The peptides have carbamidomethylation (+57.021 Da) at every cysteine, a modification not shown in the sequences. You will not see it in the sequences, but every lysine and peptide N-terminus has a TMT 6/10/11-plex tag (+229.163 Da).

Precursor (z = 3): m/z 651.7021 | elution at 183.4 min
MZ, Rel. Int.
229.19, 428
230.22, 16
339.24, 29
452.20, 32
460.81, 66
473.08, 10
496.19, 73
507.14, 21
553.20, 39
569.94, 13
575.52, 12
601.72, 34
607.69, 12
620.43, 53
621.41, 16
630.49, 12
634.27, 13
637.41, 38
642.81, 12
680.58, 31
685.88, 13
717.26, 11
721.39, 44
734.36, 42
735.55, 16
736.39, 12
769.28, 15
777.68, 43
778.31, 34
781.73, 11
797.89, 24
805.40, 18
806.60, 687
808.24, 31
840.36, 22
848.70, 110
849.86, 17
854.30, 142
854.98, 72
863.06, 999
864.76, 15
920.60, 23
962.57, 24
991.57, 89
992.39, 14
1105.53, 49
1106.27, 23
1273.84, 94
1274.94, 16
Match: DYDLALANPAPALGLPL (90%)
Modifications: only the fixed ones
Theoretical neutral mass: 1952.0822 Da
Protein: Oligoendopeptidase f (PAPYR_5209, A0ABQ8UMJ6)
Location: 652-668
Species: Paratrimastix pyriformis
Precursor neutral mass: 1952.084 Da
Residues the ladder does not order: D1-L6, P11-A12, L13-G14, P16-L17
Fragment ions: 229.19 is y2, 553.20 is b8(2+), 601.72 is b9(2+), 637.41 is b10(2+), 680.58 is y7, 721.39 is b12(2+), 806.60 is b14(2+), 848.70 is y9, 849.86 is y9+i, 854.30 is b15-18(2+), 863.06 is b15(2+), 920.60 is b6, 962.57 is y10, 991.57 is b7, 992.39 is b7+i, 1105.53 is b8, 1273.84 is b10, 1274.94 is b10+i

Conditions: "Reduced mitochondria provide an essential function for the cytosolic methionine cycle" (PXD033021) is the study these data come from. The sample analysed here came from Paratrimastix pyriformis. Sample details: material: cells; tmt channels: differential centrifugation subcellular fractions (LOPIT). Proteins were subjected to digestion with trypsin. Fragment spectra were generated by CID and measured on Orbitrap Fusion. MS2 resolution: low (0.5 m/z tolerance).